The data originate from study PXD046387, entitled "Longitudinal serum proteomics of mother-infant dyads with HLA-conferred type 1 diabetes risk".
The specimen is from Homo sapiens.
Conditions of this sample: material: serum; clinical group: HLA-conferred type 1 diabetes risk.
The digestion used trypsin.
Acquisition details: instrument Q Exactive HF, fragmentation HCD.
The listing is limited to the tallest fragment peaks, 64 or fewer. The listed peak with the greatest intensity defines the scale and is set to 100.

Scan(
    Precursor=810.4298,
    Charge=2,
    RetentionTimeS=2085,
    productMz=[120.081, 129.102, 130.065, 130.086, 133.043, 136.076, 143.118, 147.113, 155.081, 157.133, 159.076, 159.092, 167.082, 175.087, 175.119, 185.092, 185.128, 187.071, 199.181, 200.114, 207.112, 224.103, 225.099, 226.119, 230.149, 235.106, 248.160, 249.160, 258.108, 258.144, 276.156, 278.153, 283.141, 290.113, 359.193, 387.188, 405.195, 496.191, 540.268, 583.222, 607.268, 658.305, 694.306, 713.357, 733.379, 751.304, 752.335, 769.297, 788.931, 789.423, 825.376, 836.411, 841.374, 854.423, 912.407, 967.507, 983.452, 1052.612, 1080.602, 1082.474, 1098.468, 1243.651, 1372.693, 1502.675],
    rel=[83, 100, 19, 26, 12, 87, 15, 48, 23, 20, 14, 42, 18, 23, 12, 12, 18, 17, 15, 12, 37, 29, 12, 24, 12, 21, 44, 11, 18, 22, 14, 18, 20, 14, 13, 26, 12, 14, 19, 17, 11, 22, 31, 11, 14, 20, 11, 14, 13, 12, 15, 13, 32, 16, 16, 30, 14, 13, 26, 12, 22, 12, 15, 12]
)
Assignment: [Carbamyl]-RPWNVASLIYETK
Certainty: 75%
Peak labels: 129.102 is y1-18; 136.076 is imm Y; 147.113 is y1; 248.160 is y2; 159.092 is imm W; 967.507 is b8; 130.086 is y1-17; 1080.602 is b9; 258.144 is int. VAS; 540.268 is y4; 854.423 is b7; 1372.693 is b11; 359.193 is y3-18; 836.411 is b7-18; 200.114 is b1; 1243.651 is b10; 230.149 is y2-18